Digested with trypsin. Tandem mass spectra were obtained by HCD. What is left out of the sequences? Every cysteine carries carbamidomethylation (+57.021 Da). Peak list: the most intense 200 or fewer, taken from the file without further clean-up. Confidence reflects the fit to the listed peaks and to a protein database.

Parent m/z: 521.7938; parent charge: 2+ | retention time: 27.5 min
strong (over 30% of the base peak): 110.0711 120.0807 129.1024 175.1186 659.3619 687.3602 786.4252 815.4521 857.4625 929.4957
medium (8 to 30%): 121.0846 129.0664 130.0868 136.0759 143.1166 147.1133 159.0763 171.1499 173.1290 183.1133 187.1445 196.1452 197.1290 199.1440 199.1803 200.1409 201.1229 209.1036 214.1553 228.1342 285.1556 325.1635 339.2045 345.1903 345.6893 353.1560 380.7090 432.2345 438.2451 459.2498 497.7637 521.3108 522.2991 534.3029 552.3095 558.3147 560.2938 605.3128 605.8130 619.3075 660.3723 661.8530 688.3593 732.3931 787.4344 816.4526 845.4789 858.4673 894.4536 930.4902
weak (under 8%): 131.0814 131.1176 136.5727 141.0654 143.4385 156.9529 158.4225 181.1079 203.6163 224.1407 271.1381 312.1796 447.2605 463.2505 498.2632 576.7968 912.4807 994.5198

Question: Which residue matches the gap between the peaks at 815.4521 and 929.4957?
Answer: Spacing 114.0436 -> asparagine (N), residue mass 114.0429.

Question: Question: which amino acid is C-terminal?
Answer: R = arginine.

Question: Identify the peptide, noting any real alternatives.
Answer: INGVVQAWR
Reliability: 99%
Alternative assignments: n/a

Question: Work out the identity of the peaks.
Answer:
* 175.1186 = y1 +R
* 432.2345 = y3 +AW
* 560.2938 = y4 +Q
* 659.3619 = y5 +V
* 815.4521 = y7 +GV
* 929.4957 = y8 +N
* 228.1342 = b2 +IN
* 285.1556 = b3 +G
* 200.1409 = a2
* 271.1381 = int. NGV
* 816.4526 = y7 13C
Likely interfering peptide: QLLGSAHAVEVFHR [z=3] - y2 312.1796, y3 459.2498, y4 558.3147, y5 687.3602, y6 786.4252, y7 857.4625, y8 994.5198